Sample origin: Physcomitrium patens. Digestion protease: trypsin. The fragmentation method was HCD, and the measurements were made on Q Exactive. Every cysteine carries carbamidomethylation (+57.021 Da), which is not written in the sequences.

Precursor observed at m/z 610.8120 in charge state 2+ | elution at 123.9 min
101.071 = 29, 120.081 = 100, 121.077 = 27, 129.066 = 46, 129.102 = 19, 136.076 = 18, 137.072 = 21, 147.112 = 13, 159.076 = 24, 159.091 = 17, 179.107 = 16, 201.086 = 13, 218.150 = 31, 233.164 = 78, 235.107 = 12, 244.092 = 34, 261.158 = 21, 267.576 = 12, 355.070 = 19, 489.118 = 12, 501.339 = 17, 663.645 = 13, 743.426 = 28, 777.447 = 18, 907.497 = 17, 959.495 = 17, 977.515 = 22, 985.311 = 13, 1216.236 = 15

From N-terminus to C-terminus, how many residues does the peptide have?
It contains 12 residues.

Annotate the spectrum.
147.11 (y1), 218.15 (y2), 501.34 (y5), 777.45 (y7), 977.52 (y9), 129.07 (b2), 244.09 (b3), 129.10 (y1-H2O), 101.07 (a2), 201.09 (int AE), 233.16 (int FI-CO), 261.16 (int FI), 120.08 (immonium F)

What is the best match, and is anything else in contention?
GADAEEFIAVAK
Probability correct: 0.99

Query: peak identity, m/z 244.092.
The signal at m/z 244.092 corresponds to b3, namely the first 3 residues (GAD), charge 1+.

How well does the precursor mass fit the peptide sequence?
Computed m/z 610.8115, giving +0.8 ppm error.